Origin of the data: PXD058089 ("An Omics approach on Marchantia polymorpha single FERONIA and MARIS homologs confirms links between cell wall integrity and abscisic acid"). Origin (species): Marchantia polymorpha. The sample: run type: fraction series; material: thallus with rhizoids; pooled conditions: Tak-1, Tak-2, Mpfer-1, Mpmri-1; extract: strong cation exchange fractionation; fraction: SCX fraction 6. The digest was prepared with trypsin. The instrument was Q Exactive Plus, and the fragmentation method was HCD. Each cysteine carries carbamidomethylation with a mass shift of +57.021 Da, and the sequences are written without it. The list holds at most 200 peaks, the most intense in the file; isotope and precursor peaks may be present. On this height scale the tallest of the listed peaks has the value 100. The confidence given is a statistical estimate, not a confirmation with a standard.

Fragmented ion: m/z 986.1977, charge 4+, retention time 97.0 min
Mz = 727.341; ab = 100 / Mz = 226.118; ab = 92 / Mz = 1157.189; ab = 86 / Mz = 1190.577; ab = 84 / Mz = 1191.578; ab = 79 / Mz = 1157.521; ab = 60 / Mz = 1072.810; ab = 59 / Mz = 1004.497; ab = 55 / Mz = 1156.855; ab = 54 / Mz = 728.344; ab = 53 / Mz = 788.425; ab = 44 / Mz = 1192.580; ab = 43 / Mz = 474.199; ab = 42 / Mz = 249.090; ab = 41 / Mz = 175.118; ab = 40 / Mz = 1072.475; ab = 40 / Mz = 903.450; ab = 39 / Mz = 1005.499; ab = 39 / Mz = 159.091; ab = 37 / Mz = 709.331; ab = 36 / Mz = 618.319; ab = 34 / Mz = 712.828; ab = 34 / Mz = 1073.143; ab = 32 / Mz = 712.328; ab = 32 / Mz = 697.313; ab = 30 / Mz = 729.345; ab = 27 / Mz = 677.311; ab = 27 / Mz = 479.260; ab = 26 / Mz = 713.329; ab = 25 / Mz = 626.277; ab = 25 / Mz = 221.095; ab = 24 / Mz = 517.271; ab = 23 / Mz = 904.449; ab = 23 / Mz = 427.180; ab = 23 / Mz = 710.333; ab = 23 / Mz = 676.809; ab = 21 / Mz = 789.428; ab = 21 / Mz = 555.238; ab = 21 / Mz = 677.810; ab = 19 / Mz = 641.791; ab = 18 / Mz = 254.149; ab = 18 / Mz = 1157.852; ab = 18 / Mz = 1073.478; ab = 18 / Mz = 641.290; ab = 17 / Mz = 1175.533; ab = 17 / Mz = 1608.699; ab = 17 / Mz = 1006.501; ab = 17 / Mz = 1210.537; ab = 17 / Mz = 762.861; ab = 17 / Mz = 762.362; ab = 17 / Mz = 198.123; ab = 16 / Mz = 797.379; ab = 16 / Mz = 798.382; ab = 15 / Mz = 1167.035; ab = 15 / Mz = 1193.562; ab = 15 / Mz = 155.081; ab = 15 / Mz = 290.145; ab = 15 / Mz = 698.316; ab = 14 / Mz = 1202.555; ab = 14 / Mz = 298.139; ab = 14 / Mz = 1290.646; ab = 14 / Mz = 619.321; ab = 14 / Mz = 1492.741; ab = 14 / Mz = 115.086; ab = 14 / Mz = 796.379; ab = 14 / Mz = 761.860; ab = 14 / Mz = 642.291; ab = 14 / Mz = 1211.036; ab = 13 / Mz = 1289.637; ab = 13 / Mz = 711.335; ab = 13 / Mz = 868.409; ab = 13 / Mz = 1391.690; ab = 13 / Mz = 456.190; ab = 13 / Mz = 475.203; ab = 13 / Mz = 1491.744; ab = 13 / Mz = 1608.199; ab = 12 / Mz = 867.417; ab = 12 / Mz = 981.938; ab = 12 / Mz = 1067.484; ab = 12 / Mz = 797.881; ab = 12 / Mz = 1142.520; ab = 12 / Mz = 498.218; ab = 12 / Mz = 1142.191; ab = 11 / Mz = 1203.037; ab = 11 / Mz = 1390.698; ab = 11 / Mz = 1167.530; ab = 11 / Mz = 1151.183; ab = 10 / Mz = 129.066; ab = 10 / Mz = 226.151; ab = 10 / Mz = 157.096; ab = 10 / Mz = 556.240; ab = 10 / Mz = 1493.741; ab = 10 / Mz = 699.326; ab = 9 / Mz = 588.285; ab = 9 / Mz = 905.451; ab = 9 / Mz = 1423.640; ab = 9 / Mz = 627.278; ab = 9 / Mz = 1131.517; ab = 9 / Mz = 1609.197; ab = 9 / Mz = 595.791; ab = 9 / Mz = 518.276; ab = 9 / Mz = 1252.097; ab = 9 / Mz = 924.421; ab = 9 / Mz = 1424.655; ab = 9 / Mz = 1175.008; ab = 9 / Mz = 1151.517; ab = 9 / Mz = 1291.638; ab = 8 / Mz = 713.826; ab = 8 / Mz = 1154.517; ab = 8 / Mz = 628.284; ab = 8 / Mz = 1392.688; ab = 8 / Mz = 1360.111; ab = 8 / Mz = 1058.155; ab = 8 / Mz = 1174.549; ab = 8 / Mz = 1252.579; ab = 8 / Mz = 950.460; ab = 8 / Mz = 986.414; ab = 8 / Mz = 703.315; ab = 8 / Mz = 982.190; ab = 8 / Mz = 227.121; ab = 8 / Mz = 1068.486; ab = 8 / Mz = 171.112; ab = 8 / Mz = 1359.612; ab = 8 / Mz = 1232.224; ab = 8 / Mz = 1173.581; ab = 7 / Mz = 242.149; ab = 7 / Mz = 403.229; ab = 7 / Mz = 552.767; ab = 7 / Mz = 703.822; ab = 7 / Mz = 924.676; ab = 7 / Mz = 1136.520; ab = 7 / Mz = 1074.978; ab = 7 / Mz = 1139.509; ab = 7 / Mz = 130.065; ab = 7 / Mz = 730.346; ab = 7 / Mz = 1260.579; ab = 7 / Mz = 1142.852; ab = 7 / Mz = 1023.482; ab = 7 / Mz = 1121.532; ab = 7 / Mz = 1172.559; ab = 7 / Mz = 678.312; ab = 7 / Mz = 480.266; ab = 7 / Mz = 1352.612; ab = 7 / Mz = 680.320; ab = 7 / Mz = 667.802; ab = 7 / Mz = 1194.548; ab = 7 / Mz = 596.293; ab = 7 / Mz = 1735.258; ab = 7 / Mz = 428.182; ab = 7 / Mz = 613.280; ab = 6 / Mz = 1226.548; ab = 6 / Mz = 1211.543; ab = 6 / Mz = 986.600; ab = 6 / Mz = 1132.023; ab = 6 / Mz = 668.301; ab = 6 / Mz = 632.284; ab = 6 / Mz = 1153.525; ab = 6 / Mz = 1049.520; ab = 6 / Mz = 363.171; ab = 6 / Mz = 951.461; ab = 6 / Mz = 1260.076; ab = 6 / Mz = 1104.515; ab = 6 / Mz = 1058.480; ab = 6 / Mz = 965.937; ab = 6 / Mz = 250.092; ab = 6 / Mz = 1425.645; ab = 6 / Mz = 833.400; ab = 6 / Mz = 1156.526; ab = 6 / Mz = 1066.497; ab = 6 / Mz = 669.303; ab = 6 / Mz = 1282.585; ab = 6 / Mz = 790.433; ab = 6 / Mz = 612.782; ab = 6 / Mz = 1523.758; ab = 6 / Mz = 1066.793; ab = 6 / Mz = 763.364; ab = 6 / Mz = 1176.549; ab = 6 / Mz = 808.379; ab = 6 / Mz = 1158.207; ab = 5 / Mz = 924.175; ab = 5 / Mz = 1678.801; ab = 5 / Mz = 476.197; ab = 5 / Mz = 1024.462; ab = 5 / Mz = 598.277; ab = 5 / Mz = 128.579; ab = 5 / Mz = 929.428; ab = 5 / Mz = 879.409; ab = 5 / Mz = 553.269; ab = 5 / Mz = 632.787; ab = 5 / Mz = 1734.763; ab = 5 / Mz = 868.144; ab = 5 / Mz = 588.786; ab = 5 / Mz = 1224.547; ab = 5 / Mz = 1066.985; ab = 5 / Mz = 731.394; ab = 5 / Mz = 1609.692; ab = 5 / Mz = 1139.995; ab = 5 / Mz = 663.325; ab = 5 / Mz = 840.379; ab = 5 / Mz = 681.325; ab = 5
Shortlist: {"M(ox)TPQPGVPAEEAGAAVAAESSTGTWTTVWTDGLTNLDR, carrying a calcium ion in place of two protons (+37.947 Da) at an undetermined site": 0.90}
Protein: Ribulose bisphosphate carboxylase large chain (rbcL, X2KVH6)
Species: Marchantia polymorpha
Neutral mass: 3940.762 Da
Annotated peaks: 129.066: internal-AG | 155.081: internal-PG | 157.096: internal-GV | 159.091: imm W | 171.112: internal-AV | 175.118: y1 | 198.123: internal-PQ-CO | 221.095: a2 | 226.118: internal-PQ | 227.121: internal-PQ isotope | 242.149: internal-AAV | 249.090: b2 | 250.092: b2 isotope | 254.149: internal-PGV | 290.145: y2 | 298.139: internal-PAE | 403.229: y3 | 427.180: internal-PAEE | 428.182: internal-PAEE isotope | 456.190: b4-H2O | 474.199: b4 | 475.203: b4 isotope | 479.260: internal-PQPGV | 480.266: internal-PQPGV isotope | 498.218: internal-PAEEA | 517.271: y4 | 518.276: y4 isotope | 555.238: internal-PAEEAG | 556.240: internal-PAEEAG isotope | 595.791: y10(2+) | 596.293: y10(2+) isotope | 618.319: y5 | 619.321: y5 isotope | 709.331: b7-H2O | 710.333: b7-H2O isotope | 711.335: b7-H2O 2nd isotope | 727.341: b7 | 728.344: b7 isotope | 729.345: b7 2nd isotope | 730.346: b7 3rd isotope | 731.394: y6 | 788.425: y7 | 789.428: y7 isotope | 790.433: y7 2nd isotope | 903.450: y8 | 904.449: y8 isotope | 905.451: y8 2nd isotope | 924.175: y36(4+) | 924.421: y36(4+) isotope | 924.676: y36(4+) 2nd isotope | 981.938: precursor-NH3(4+) | 982.190: precursor-NH3(4+) isotope | 1004.497: y9 | 1005.499: y9 isotope | 1006.501: y9 2nd isotope | 1024.462: b10 | 1139.509: y20(2+) | 1153.525: b11 | 1172.559: y10-H2O | 1175.008: y21(2+) | 1190.577: y10 | 1191.578: y10 isotope | 1192.580: y10 2nd isotope | 1210.537: y22(2+) | 1211.036: y22(2+) isotope | 1211.543: y22(2+) 2nd isotope | 1224.547: b12 | 1260.076: y23(2+) | 1260.579: y23(2+) isotope | 1289.637: y11 | 1290.646: y11 isotope | 1291.638: y11 2nd isotope | 1352.612: b14 | 1359.612: y26(2+) | 1360.111: y26(2+) isotope | 1390.698: y12 | 1391.690: y12 isotope | 1392.688: y12 2nd isotope | 1423.640: b15 | 1424.655: b15 isotope | 1491.744: y13 | 1492.741: y13 isotope | 1493.741: y13 2nd isotope